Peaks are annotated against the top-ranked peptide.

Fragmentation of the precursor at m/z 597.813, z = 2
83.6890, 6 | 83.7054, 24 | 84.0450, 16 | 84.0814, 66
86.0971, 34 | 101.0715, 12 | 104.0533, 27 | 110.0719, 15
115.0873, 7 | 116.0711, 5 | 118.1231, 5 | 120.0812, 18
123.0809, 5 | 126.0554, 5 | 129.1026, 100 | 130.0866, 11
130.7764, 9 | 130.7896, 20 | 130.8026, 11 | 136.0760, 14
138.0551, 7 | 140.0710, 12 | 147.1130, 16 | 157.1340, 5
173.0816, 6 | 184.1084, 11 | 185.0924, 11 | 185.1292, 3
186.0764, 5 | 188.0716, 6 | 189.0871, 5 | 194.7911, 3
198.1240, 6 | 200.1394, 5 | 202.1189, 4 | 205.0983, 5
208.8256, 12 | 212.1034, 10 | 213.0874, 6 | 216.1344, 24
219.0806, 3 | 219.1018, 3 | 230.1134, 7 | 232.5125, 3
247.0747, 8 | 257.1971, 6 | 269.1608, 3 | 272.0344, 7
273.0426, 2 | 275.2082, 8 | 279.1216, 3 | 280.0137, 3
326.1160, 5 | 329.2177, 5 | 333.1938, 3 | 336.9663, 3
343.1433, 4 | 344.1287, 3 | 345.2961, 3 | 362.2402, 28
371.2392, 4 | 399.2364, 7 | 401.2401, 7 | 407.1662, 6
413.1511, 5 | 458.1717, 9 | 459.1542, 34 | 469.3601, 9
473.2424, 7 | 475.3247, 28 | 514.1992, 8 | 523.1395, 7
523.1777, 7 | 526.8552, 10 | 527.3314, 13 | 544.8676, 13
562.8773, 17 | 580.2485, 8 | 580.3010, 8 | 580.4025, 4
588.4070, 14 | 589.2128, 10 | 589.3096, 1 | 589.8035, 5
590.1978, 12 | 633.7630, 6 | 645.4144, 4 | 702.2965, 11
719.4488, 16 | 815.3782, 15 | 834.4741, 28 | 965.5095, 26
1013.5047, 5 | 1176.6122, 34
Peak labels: y1 = 147.11, y2 = 275.21, y3 = 362.24, y4 = 475.32, y5 = 588.41, y6 = 719.45, y7 = 834.47, y8 = 965.51, b2 = 230.11, y1-18 = 129.10, y1-17 = 130.09, y2-18 = 257.20, b2-18 = 212.10, b2-17 = 213.09, b3-18 = 343.14, b3-17 = 344.13, b4-18 = 458.17, b4-17 = 459.15, b5-18 = 589.21, b5-17 = 590.20, b6-18 = 702.30, b7-18 = 815.38, a1 = 101.07, a2 = 202.12, internal-ISK = 329.22, internal-DMII = 473.24, Q-17 immonium = 84.05, K-17 immonium = 84.08, L/I immonium = 86.10, M immonium = 104.05
Candidate: QTMDMIISKK
Confidence: 99%
Alternative assignments: -
PTMs: none
Elemental formula: C50H91N13O16S2
Calculated mass: 1193.6148 Da
Bonds covered: 8 of 9
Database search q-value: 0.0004
Source protein: Golgi pH regulator A (GPR89A, B7ZAQ6)
Residues: 195-204
Residues the ladder does not order: Q1-T2

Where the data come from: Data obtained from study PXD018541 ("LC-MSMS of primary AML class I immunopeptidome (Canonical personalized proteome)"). Source species: Homo sapiens. Sample conditions: material: leukemic blasts; clinical group: acute myeloid leukemia; extract: MHC class I peptides. Proteolytic digestion was not part of the sample preparation. Spectra from Q Exactive HF.